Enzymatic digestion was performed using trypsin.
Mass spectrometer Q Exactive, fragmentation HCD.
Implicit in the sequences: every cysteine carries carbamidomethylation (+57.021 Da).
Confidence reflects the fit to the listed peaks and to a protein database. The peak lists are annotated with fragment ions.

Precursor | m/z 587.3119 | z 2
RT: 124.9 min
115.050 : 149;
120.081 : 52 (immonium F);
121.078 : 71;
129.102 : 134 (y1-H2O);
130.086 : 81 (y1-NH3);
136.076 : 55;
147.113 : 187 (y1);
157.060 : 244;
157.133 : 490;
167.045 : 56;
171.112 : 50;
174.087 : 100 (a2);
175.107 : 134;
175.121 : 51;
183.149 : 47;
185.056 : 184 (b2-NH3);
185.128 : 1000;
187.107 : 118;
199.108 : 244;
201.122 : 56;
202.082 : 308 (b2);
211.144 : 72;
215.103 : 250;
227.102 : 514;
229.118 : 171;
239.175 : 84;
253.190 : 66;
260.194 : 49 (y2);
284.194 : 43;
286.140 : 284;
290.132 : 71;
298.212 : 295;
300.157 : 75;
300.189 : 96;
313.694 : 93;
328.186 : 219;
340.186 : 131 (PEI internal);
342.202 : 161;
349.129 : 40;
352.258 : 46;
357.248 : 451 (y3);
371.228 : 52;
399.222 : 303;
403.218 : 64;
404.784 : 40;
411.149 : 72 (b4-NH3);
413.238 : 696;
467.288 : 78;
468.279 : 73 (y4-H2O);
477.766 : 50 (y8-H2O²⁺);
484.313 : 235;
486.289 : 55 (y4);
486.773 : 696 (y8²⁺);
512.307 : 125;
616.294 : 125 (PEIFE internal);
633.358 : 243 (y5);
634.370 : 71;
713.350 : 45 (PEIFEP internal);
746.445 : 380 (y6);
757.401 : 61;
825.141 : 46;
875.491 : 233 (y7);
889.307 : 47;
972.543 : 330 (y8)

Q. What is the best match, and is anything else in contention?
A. SNPEIFEPLK, probability 99%